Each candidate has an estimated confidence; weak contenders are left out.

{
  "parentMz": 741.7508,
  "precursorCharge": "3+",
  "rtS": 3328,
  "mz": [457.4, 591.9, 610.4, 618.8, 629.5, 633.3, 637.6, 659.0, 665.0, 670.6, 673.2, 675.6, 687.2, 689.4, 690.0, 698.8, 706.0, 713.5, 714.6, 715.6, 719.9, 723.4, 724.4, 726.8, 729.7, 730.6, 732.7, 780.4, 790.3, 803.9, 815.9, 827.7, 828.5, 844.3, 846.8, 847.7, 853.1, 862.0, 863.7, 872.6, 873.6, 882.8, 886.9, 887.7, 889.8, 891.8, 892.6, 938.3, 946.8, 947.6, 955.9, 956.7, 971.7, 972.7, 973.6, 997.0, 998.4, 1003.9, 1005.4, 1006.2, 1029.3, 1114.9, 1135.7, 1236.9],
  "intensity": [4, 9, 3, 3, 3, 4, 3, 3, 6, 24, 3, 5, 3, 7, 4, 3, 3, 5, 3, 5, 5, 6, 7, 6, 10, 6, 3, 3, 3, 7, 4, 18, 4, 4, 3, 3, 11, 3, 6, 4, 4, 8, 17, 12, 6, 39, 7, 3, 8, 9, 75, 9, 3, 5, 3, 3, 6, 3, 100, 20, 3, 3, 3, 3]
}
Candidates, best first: {"TLVQQYLLADSGELYRLIK": "90%"}
PTMs: none; Theoretical neutral mass: 2222.2311 Da; Explained intensity: 48%; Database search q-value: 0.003; Source protein: Putative RNase YutE (yutE, O32126); Location: 98-116; Protein's organism: Bacillus subtilis; Residues the ladder does not order: T1-L2, Y6-L7, L8-K19
Annotation: y12^2+ 689.4 | y14^2+ 827.7 | y15^2+ 891.8 | y16^2+ 955.9 | y17^2+ 1005.4 | y17^3+ 670.6 | y15-H2O^2+ 882.8

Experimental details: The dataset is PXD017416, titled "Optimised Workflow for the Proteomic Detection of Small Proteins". Origin (species): Bacillus subtilis subsp. subtilis str. 168. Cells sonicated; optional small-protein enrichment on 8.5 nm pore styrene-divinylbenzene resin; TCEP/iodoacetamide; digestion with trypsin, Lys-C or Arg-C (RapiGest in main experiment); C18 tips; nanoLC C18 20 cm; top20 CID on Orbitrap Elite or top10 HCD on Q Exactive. The sample: strain: 168 trp+; material: cells (intracellular proteins); extract: Lys-C digest; method: LTQ Orbitrap Elite, CID. Protein cleavage by trypsin. Peptides were fragmented with CID. The fragment scans are low resolution (about ±0.5 m/z).